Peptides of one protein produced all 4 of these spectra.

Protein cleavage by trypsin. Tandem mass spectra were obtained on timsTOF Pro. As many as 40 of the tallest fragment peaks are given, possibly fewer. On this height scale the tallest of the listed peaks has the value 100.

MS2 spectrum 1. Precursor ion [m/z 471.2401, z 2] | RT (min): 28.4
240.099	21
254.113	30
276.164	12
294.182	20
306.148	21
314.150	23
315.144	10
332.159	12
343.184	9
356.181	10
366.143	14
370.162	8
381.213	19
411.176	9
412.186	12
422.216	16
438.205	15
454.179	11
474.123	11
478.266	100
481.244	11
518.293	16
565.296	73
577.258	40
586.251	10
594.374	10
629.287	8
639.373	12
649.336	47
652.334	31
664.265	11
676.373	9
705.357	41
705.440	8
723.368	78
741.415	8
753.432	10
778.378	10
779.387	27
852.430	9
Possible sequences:
#1 AFASSPSFK	high, 99%
Peak assignments:
294.182  y_2
314.150  internal-PSF-H2O
332.159  internal-PSF
381.213  y_3
478.266  y_4
565.296  y_5
652.334  y_6
705.357  y_7-H2O
723.368  y_7
852.430  y_8-H2O

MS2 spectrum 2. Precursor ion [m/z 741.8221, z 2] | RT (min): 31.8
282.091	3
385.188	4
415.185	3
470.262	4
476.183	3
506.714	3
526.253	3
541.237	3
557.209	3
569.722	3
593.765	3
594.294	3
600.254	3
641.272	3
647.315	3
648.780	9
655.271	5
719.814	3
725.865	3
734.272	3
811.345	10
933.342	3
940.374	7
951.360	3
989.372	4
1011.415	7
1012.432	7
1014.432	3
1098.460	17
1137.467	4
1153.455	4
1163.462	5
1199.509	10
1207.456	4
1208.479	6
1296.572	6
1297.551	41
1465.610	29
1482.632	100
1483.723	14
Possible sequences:
#1 WPTSAEC[+57.0215]SSMQAK	high, 99%
Peak assignments:
385.188  b_3
600.254  y_11 2+
648.780  y_12 2+
811.345  y_7
940.374  y_8
1011.415  y_9
1098.460  y_10
1199.509  y_11
1296.572  y_12
1482.632  parent

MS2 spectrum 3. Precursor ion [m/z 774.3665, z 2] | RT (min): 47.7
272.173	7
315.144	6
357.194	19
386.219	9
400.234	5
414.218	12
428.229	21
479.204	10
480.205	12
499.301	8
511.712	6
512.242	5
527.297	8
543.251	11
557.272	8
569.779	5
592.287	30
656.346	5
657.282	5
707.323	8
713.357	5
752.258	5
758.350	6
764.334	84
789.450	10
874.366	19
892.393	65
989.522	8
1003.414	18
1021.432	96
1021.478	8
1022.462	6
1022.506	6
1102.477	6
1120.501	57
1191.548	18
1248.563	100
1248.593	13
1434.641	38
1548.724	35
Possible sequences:
#1 IWGAVEQGDIGC[+57.0215]SR	high, 99%
Peak assignments:
272.173  a_2
315.144  internal-WGA
357.194  b_3
400.234  a_4
428.229  b_4
479.204  y_4
499.301  a_5
527.297  b_5
592.287  y_5
656.346  b_6
707.323  y_6
764.334  y_7
892.393  y_8
1003.414  y_9-H2O
1021.432  y_9
1120.501  y_10
1191.548  y_11
1248.563  y_12
1434.641  y_13

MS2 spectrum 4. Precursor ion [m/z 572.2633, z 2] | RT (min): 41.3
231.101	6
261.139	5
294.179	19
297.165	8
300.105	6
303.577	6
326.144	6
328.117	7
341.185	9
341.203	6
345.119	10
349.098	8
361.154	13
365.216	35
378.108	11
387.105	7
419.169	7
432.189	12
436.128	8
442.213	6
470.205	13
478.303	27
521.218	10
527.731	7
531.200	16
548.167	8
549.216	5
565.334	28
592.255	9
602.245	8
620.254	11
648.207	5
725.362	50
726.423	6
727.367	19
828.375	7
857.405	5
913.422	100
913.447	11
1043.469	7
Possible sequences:
#1 TEGMC[+57.0215]SIAFK	high, 99%
Peak assignments:
231.101  b_2
294.179  y_2
349.098  internal-GMC[+57.0215]
361.154  internal-C[+57.0215]SI
365.216  y_3
432.189  internal-C[+57.0215]SIA
436.128  internal-GMC[+57.0215]S
478.303  y_4
565.334  y_5
648.207  b_6-H2O
725.362  y_6
913.422  y_8

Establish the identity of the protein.
Complement component c3b, tandem duplicate 2 (LOC116065646, A0A8C9XMR8, Sander lucioperca).